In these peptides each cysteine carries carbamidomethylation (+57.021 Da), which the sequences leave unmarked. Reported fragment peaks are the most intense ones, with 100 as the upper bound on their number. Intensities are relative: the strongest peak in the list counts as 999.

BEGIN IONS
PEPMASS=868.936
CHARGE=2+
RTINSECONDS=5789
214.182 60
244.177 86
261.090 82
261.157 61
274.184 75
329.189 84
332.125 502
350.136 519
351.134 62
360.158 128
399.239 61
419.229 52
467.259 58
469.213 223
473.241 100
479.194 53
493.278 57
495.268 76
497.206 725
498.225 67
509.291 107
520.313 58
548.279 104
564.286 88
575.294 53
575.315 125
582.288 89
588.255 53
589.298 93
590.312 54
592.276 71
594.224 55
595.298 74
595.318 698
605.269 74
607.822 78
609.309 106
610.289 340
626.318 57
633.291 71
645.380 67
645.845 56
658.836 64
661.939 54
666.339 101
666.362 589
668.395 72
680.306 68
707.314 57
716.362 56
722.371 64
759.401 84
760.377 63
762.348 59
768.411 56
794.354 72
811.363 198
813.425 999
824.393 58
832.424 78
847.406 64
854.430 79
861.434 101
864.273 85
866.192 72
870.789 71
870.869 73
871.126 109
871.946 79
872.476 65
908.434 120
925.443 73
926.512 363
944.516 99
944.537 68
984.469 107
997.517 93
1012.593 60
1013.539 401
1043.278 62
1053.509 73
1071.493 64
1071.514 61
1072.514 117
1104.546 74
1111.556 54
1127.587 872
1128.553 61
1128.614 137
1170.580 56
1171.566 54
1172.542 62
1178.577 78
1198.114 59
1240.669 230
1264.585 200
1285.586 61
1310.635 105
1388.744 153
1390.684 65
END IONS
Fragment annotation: y2 = 274.184, y5 = 595.318, y6 = 666.362, y7 = 813.425, y8 = 926.512, y9 = 1013.539, y10 = 1127.587, y10^2 = 564.286, y11 = 1240.669, b3 = 350.136, b4 = 497.206, b5 = 610.289, b7 = 811.363, b9 = 1071.514, y13-NH3^2 = 759.401, b3-H2O = 332.125, b4-H2O = 479.194, b5-H2O = 592.276, b6-NH3 = 707.314, b9-H2O = 1053.509, SLFA internal = 419.229
Potential peptides:
* DSFFINSLFASSFVR, likely
* DSFFLNSLFASAYVR, long shot
The evidence is split between these peptides.
Measured neutral mass: 1735.857 Da

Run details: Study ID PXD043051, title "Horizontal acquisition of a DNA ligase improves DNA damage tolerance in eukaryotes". Sample species: Adineta vaga. Sample details: material: whole animal soluble protein extract. Protease for the digest: trypsin. The measurements were made on timsTOF Pro.